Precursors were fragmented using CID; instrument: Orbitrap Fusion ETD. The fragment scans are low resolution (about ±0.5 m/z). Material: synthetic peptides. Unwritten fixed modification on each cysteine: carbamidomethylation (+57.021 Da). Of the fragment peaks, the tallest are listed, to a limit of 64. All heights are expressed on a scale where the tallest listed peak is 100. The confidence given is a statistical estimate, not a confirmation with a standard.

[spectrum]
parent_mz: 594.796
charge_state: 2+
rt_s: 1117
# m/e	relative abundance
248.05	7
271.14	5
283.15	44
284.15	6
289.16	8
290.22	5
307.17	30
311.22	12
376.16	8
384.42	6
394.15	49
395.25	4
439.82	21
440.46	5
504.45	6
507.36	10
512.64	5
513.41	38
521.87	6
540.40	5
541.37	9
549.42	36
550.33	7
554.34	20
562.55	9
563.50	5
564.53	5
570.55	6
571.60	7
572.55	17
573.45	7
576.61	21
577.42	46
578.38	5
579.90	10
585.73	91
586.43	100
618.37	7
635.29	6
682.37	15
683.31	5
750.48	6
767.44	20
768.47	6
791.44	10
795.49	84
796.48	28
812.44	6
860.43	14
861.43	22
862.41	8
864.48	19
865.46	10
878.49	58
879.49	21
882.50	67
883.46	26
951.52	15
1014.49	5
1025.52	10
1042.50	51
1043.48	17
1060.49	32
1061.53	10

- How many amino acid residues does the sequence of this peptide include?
  Peptide length = 9 residues.

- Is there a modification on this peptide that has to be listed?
  No.

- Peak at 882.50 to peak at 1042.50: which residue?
  Gap of 160.00 observed, consistent with residue mass 160.03 for cysteine (C) with carbamidomethylation.

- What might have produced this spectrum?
  YFSRQLSCK
Match probability: 99%
Alternative assignments: -

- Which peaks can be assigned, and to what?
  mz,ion
283.15,a2
289.16,y2-H2O
307.17,y2
311.22,b2
376.16,y3-H2O
394.15,y3
395.25,y3 iso1
439.82,y7++
507.36,y4
513.41,y8++
554.34,b4
585.73,prec-H2O++
618.37,y5-NH3
635.29,y5
682.37,b5
683.31,b5 iso1
767.44,a6
791.44,y6
795.49,b6
796.48,b6 iso1
860.43,y7-H2O
861.43,y7-NH3
862.41,y7-NH3 iso1
864.48,b7-H2O
878.49,y7
879.49,y7 iso1
882.50,b7
883.46,b7 iso1
1014.49,a8
1025.52,y8
1042.50,b8
1043.48,b8 iso1

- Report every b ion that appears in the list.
  b2, b4, b5, b6, b7 and b8.

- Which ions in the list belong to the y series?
  y2, y3, y4, y5, y6, y7 and y8.